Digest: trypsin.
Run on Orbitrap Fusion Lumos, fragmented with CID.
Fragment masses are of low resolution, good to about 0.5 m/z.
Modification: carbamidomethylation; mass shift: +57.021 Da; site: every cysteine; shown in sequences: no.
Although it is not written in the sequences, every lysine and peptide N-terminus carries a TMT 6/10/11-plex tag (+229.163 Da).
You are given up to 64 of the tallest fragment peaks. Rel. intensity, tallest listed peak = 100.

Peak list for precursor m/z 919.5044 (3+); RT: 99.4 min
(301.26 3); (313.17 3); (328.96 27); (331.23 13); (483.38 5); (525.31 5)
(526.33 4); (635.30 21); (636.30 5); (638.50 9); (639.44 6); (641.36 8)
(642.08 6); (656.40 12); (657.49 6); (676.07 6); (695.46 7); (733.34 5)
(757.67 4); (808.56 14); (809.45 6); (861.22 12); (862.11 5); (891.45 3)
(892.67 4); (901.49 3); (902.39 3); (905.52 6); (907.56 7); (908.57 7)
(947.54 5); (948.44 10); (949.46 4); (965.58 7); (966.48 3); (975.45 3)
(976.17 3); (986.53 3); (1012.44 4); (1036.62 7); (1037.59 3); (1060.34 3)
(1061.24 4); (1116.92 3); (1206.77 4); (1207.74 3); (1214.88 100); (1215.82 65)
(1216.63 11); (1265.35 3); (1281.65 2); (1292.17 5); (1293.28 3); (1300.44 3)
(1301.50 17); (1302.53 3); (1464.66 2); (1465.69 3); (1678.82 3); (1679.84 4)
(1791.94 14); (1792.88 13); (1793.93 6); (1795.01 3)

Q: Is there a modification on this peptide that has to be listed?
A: No.

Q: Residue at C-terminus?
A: R (arginine).

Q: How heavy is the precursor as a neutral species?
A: That works out to 2755.491 Da: (m/z − 1.00728) × 3.

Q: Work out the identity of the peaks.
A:
301.26	a1
313.17	y2-H2O
328.96	y5(2+)
331.23	y2
483.38	y8(2+)
638.50	b4
656.40	y5
657.49	y5 isotope
676.07	b11-H2O(2+)
695.46	b5
808.56	b6
809.45	b6 isotope
861.22	y14(2+)
907.56	b7
947.54	y8-H2O
948.44	y8-NH3
949.46	y8-NH3 isotope
965.58	y8
966.48	y8 isotope
1036.62	b8
1037.59	b8 isotope
1060.34	y18(2+)
1214.88	y21(2+)
1281.65	b10
1678.82	b13
1791.94	b14
1792.88	b14 isotope

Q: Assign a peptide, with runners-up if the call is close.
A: VPVLGIVENMSYFIPPDLPDRR
Match confidence: confident

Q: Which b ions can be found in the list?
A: b4, b5, b6, b7, b8, b10, b13 and b14.

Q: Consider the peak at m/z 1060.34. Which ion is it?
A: The peak at m/z 1060.34 is assigned to y18(2+), which represents the last 18 residues (GIVENMSYFIPPDLPDRR), charge 2+.

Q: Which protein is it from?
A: Iron-sulfur cluster carrier protein (Synpcc7942_1105, Q31P84), residues 263 to 284.